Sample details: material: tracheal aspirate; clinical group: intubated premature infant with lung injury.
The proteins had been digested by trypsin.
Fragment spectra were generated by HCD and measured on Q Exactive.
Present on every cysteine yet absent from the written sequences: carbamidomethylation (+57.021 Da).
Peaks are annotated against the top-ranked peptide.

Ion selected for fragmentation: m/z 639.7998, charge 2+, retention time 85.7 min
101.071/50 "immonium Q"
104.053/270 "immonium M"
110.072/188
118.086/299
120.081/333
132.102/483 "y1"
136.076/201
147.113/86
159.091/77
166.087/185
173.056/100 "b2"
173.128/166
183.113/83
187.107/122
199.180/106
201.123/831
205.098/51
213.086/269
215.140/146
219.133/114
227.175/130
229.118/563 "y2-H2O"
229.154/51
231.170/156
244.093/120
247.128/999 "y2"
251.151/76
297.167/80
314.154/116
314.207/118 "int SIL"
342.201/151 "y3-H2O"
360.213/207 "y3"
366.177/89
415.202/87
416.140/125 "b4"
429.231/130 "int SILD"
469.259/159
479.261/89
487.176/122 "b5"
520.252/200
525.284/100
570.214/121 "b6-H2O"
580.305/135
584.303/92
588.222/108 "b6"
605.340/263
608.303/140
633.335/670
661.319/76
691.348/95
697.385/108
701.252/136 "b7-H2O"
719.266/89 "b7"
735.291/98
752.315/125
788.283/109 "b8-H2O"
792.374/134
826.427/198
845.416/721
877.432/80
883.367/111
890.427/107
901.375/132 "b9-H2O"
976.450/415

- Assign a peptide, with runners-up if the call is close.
  GDQDATMSILDI
Match probability: 99%
Other contenders: nothing close